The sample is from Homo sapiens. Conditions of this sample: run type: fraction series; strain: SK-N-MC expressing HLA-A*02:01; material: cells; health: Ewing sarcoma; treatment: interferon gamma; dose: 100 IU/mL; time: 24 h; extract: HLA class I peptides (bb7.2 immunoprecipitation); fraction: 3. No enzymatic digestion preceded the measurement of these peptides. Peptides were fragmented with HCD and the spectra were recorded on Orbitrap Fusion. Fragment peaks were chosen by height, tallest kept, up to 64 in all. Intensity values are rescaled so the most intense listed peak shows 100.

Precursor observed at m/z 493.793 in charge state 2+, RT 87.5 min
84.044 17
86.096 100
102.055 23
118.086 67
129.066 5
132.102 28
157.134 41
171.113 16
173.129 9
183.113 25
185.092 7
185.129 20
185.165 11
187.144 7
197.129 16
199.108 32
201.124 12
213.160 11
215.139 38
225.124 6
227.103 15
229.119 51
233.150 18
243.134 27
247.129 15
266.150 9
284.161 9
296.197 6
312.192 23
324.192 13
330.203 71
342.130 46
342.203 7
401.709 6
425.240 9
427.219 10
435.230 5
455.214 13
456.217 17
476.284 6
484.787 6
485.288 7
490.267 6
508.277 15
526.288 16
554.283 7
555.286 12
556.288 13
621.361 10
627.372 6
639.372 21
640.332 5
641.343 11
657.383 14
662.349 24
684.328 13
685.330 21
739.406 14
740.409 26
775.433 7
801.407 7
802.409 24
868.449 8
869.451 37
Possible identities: {"EIVTTIPTI": "99%"}
Theoretical neutral mass: 985.5696 Da; Stretches of unproven order: E1-I2, T4-I6
What each peak is:
132.10	y1
233.15	y2
330.20	y3
243.13	b2
342.20	b3
657.38	b6
312.19	y3-H2O
627.37	y6-H2O
225.12	b2-H2O
324.19	b3-H2O
425.24	b4-H2O
526.29	b5-H2O
639.37	b6-H2O
102.06	a1
215.14	a2
484.79	prec-H2O^2
84.04	E-H2O immonium
86.10	L/I immonium
485.29	prec-H2O^2 13C